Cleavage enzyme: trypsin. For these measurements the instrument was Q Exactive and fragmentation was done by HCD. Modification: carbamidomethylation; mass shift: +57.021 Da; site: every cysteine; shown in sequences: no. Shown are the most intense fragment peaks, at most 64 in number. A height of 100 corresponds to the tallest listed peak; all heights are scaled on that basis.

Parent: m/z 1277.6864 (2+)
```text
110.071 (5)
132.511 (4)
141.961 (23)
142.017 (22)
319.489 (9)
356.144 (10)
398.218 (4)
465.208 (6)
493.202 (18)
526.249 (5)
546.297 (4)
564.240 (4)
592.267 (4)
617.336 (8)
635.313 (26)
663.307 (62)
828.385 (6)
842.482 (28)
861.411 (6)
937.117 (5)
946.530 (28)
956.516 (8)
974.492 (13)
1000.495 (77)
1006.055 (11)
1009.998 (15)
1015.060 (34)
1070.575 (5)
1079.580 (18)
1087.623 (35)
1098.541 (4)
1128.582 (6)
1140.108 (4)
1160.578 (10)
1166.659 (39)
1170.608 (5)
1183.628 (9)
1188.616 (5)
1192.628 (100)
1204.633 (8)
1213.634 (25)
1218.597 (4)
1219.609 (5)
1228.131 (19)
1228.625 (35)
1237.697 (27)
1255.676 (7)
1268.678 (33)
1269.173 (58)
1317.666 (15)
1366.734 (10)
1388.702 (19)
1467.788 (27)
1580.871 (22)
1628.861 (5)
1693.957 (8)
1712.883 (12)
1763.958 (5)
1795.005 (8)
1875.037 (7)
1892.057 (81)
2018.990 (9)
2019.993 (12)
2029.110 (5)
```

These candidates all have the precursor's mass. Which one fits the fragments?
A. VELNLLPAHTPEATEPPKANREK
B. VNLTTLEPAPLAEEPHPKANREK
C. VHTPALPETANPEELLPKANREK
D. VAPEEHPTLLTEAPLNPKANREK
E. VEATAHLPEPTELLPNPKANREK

D
Matched b and y ions: 7 for A, 7 for B, 8 for C, 27 for D and 10 for E.

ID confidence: 0.99
Peak assignments: 110.07 -> imm H, 356.14 -> int. PEE, 465.21 -> int. EHPT, 493.20 -> int. PEEH, 526.25 -> b(5), 546.30 -> y(4), 617.34 -> y(5), 635.31 -> a(6), 663.31 -> b(6), 842.48 -> y(7), 861.41 -> b(8), 946.53 -> y(17)²⁺, 956.52 -> y(8), 974.49 -> b(9), 1006.06 -> y(18)-H2O²⁺, 1015.06 -> y(18)²⁺, 1070.58 -> y(19)-H2O²⁺, 1079.58 -> y(19)²⁺, 1140.11 -> b(21)²⁺, 1166.66 -> y(10), 1170.61 -> b(11)-H2O, 1183.63 -> y(21)-H2O²⁺, 1188.62 -> b(11), 1192.63 -> y(21)²⁺, 1204.63 -> b(22)²⁺, 1237.70 -> y(11), 1268.68 -> precursor-H2O²⁺, 1269.17 -> precursor-NH3²⁺, 1317.67 -> b(12), 1366.73 -> y(12), 1388.70 -> b(13), 1467.79 -> y(13), 1580.87 -> y(14), 1693.96 -> y(15), 1712.88 -> b(16), 1795.01 -> y(16), 1875.04 -> y(17)-NH3, 1892.06 -> y(17), 2029.11 -> y(18)